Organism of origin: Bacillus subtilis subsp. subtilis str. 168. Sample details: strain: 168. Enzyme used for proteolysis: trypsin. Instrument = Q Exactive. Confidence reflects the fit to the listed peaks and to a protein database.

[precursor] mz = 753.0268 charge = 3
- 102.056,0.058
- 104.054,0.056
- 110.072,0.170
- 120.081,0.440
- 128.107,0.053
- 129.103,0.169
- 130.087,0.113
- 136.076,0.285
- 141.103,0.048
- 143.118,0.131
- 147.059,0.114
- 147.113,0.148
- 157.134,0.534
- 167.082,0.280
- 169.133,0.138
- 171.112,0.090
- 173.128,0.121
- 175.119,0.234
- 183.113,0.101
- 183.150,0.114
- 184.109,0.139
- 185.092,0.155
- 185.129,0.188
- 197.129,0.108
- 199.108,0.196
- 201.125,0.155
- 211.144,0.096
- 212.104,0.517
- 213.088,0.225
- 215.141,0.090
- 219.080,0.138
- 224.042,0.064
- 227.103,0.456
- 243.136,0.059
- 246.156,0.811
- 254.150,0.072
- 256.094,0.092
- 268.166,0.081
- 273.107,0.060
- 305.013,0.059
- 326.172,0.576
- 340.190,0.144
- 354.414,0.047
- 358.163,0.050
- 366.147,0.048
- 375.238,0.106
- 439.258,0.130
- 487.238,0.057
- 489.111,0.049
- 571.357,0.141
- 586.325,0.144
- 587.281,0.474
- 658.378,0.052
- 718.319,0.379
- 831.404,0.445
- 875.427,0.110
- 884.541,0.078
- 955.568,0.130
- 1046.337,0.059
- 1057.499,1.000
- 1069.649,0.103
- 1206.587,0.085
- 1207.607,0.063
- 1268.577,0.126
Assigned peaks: 102.056 (immonium E); 104.054 (immonium M); 120.081 (immonium F); 175.119 (y1); 183.150 (internal-PI-CO); 184.109 (internal-NP-CO); 185.092 (a2); 199.108 (internal-PE-CO); 211.144 (internal-PI); 212.104 (internal-NP); 213.088 (b2); 215.141 (internal-EI-CO); 219.080 (internal-AM[Oxidation]); 227.103 (internal-PE); 243.136 (internal-EI); 246.156 (y2); 326.172 (b3); 340.190 (internal-PEI); 366.147 (internal-FAM[Oxidation]); 439.258 (b4); 586.325 (b5); 587.281 (y5); 718.319 (y6); 831.404 (y7); 875.427 (b8); 1057.499 (y9)
Candidate: DPIIFAM[Oxidation]ANPNPEIMPEDAR - 0.99
Elemental formula: C98H153N25O32S2
Theoretical neutral mass: 2256.0555 Da
Error: +1.4 ppm
Share of listed intensity explained: 62%
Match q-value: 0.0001
Protein match: Bifunctional malic/malolactic enzyme (ytsJ, O34962)
Measured neutral mass: 2256.059 Da
Order not fixed by the main ion series: D1-P2, A6-A8, N9-N11, P12-E13, P16-D18